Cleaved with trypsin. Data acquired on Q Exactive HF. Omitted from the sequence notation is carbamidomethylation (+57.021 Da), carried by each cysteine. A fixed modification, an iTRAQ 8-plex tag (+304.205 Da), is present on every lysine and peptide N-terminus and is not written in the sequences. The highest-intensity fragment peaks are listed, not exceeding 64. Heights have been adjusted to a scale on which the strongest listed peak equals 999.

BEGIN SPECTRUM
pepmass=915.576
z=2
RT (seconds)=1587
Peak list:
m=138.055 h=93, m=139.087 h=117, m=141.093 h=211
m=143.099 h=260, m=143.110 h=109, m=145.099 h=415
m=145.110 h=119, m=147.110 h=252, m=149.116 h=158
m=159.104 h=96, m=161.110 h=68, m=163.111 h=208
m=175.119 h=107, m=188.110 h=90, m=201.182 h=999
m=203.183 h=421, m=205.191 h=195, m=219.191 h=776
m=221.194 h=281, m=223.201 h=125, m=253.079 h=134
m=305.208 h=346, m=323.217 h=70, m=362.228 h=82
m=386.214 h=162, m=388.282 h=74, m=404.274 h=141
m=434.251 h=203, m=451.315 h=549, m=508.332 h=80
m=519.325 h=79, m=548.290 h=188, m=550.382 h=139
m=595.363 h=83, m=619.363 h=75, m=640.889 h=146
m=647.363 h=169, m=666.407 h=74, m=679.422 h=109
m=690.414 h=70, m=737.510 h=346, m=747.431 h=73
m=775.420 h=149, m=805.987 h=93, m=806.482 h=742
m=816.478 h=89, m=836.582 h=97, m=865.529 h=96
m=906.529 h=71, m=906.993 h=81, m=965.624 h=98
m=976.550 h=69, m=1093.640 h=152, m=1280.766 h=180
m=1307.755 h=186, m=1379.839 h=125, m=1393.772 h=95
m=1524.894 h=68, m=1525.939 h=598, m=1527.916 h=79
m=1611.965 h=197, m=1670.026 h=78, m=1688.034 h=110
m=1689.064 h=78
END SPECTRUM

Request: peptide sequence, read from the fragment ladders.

For the precursor at m/z 915.576 in charge state 2+, the neutral mass is 1829.137 Da.

The y-ion series, read from the C-terminus, with a start of 19.018 (water plus a proton):
y1 451.315: +432.297 = K(+304.21)
y2 550.382: +99.067 = V
y3 679.422: +129.040 = E
y5 865.529: +186.107 = tentatively S + V, order unknown
y7 1093.640: +228.111 = tentatively D + L/I, or E + V, or M + P, order unknown
What is left from the last y ion to MH+: 736.50 = K(+304.21) with the terminal +304.21

b-ion ladder, read starting at the N-terminus, from a single proton (1.007):
b1 737.510: +736.503 = K(+304.21) with the terminal +304.21
b2 836.582: +99.072 = V
b3 965.624: +129.042 = E
b 1280.766: +315.142 = unidentified residues
b 1379.839: +99.073 = V
From the end of the b ladder to the whole peptide (MH+, less water): 432.30 = K(+304.21)

Together the steps give KVE(186.107 Da)EVK, with each open stretch written as its mass.

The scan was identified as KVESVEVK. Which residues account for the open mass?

186.107: SV, 186.100 by calculation
Peptide mass: 1829.139 Da (calculated).

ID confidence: secure, 98%
Matched peaks:
* 451.315 = y1 +K
* 550.382 = y2 +V
* 679.422 = y3 +E
* 865.529 = y5 +SV
* 1093.640 = y7 +VE
* 737.510 = b1 +K
* 836.582 = b2 +V
* 965.624 = b3 +E
* 1280.766 = b6 +SVE
* 640.889 = b6++
* 1379.839 = b7 +V
* 690.414 = b7++
* 976.550 = y6-H2O